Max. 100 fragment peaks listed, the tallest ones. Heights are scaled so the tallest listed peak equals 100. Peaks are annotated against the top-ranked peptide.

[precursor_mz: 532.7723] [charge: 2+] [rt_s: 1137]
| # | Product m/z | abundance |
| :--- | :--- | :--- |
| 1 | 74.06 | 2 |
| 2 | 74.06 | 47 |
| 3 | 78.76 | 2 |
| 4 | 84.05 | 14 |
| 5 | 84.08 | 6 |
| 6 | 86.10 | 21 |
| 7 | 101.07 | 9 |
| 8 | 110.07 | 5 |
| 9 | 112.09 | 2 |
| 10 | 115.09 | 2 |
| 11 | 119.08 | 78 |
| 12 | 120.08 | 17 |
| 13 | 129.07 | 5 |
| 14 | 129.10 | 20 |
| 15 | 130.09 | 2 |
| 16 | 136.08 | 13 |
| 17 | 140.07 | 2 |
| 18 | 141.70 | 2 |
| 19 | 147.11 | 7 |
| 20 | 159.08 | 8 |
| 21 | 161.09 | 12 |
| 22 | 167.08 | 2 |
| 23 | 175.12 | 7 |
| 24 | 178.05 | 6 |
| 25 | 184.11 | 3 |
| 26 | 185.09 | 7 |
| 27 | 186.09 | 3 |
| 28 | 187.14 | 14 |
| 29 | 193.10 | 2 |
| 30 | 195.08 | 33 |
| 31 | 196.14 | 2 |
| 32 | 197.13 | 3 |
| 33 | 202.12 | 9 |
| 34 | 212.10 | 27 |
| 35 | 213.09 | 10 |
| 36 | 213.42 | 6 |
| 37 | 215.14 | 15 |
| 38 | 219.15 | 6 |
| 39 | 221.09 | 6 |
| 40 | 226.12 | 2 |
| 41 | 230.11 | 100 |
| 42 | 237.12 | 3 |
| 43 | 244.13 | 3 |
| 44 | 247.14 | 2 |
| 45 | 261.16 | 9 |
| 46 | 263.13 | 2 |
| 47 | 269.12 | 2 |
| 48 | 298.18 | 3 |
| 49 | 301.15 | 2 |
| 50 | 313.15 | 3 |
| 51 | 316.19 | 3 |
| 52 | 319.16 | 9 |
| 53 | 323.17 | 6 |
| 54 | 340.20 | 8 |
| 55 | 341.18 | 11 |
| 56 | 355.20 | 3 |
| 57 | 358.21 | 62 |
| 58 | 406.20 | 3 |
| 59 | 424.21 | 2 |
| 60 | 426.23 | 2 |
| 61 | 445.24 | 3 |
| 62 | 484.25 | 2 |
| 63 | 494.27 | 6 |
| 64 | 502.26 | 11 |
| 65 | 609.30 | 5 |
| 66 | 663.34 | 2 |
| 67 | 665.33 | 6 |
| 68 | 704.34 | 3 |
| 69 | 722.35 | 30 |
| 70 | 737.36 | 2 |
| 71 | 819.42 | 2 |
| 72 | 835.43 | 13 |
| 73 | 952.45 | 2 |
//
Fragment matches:
147.11: y1
261.16: y2
358.21: y3
445.24: y4
502.26: y5
665.33: y6
722.35: y7
835.43: y8
230.11: b2
129.10: y1-H2O
130.09: y1-NH3
244.13: y2-NH3
340.20: y3-H2O
341.18: y3-NH3
484.25: y5-H2O
704.34: y7-H2O
212.10: b2-H2O
213.09: b2-NH3
74.06: a1
202.12: a2
167.08: int(SP-H2O)
185.09: int(SP)
193.10: int(GY-CO)
221.09: int(GY)
84.05: Imm-Q-NH3
84.08: Imm-K-NH3
86.10: Imm-L/I
101.07: Imm-Q
136.08: Imm-Y
Matches:
#1 TQIGYGSPNK: near certain, 99%
Modifications: none
Formula: C46H73N13O16
Calculated monoisotopic mass: 1063.5298 Da
Precursor mass error: +0.2 ppm
Backbone bonds with an ion: 8 of 9
From protein: Transketolase (SAMN04488557_3742, A0A1I7NVC2)
Measured neutral mass: 1063.530 Da

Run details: The sample was taken from Hyphomicrobium sp. MC8b. Recorded for this sample: strain: MC8b; material: cells; medium: mineral minimal medium; time: exponential phase; genome: PRJEB40967. Digestion of the proteins employed trypsin. The instrument was Q Exactive HF.